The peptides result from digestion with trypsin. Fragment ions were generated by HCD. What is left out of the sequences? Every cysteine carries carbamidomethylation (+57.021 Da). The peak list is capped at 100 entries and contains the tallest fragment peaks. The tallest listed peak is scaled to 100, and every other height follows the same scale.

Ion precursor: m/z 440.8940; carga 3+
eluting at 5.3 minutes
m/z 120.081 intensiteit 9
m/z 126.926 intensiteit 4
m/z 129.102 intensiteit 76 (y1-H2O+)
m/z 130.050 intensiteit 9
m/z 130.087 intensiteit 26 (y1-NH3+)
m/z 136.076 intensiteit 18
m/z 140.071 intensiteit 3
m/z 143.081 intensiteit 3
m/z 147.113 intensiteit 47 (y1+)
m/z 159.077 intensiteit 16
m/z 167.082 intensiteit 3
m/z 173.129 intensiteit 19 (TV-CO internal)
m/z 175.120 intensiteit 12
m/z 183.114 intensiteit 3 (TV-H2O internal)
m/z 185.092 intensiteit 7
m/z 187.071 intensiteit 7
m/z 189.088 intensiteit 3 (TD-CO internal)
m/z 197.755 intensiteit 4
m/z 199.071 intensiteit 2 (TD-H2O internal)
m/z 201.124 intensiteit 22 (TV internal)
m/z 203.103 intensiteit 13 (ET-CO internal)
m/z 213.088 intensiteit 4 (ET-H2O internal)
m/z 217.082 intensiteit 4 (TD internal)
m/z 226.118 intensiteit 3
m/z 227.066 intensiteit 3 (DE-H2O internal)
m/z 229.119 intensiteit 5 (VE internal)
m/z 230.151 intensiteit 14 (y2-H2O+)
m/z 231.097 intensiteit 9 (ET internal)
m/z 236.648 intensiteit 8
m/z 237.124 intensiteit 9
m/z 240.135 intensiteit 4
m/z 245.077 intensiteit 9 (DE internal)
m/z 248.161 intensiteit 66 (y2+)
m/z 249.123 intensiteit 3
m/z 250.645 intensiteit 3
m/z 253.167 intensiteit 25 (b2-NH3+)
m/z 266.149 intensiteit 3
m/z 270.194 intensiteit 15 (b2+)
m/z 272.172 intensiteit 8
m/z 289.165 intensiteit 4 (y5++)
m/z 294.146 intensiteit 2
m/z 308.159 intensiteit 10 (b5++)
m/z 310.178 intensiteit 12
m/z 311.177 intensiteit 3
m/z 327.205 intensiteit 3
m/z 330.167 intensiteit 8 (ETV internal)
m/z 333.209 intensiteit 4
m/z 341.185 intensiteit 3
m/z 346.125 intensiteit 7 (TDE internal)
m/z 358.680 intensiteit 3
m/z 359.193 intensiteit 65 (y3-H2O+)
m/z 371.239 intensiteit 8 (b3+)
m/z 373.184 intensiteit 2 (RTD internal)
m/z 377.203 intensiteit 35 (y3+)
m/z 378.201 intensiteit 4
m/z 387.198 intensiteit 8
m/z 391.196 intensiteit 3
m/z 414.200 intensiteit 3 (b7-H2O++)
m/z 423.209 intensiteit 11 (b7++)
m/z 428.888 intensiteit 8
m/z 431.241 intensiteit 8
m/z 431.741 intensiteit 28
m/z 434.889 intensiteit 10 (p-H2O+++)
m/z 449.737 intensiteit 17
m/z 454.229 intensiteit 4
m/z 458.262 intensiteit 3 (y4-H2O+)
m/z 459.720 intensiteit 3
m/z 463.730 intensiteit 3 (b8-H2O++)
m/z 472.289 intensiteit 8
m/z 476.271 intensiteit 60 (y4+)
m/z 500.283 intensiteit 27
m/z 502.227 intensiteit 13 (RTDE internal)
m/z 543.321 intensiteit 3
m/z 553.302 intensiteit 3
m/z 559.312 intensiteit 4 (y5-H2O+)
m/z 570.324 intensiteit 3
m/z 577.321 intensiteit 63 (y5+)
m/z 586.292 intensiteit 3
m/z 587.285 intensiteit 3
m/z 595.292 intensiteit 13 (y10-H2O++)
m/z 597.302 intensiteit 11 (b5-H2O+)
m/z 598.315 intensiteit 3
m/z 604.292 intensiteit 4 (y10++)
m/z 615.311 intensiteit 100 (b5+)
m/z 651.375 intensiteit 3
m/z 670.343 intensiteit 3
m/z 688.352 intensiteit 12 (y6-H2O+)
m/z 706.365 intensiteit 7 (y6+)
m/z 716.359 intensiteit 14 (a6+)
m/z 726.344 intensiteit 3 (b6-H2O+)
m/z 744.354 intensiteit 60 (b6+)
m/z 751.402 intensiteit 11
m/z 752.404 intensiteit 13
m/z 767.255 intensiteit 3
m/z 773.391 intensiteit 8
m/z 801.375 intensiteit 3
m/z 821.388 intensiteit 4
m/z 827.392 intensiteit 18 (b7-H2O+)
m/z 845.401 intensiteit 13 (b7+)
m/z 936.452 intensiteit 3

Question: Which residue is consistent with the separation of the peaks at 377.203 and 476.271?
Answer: The gap amounts to 99.068; the matching residue is valine (V) at residue mass 99.068.

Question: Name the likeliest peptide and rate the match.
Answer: IRTDEETVETK
P(correct): 0.90
Close rivals: IRTEDETVETK, probability 0.10
These differ by one swap of neighbours.

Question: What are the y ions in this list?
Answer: y1, y2, y3, y4, y5, y6 and y10.

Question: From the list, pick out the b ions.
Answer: b2, b3, b5, b6 and b7.